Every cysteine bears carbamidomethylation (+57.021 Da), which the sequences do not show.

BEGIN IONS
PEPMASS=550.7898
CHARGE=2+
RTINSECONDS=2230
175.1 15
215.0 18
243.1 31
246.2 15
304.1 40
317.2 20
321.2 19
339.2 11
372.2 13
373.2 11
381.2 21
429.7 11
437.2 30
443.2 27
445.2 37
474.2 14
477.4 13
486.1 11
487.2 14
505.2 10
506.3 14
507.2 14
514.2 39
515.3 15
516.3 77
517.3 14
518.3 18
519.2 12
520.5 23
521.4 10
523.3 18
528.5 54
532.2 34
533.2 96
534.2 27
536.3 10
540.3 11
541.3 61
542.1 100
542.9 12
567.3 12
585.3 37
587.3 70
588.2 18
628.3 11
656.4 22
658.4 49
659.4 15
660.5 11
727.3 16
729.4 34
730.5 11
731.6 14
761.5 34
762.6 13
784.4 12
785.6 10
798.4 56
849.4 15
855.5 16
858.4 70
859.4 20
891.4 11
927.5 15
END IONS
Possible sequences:
1. LEEAAAAQAAR (99%)
Mass error: +2.6 ppm | Share of listed intensity explained: 50% | Backbone bonds with an ion: 9 of 10 | From protein: FHA domain protein (MXAN_2001, Q1DAT7) | Protein positions: 117-127 | Neutral mass: 1099.565 Da
Assigned peaks:
ion	m/z
p-H2O^2+	542.1
y5	516.3
y9	858.4
y6	587.3
y7	658.4
b5	514.2
y4	445.2
b6	585.3
y8	729.4
b2	243.1
b4	443.2
b7	656.4
y9 isotope	859.4
y3	317.2
a2	215.0
y6 isotope	588.2
b9	855.5
y2	246.2
b5 isotope	515.3
y7 isotope	659.4
y1	175.1
y5 isotope	517.3
b3	372.2
b8	784.4
b6-H2O	567.3
y8 isotope	730.5
y9^2+	429.7

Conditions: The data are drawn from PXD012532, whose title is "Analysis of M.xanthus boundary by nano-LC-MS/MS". Organism of origin: Myxococcus xanthus DK 1622. The sample: strain: DK1622; material: colony cells from interaction zone; medium: CTT agar (1.5%); pairing: wild type with wild type (non-boundary); genotype: wild type. The protease here was trypsin. Instrument: LTQ Orbitrap Velos; fragmentation: CID. Fragment tolerance: 0.5 m/z.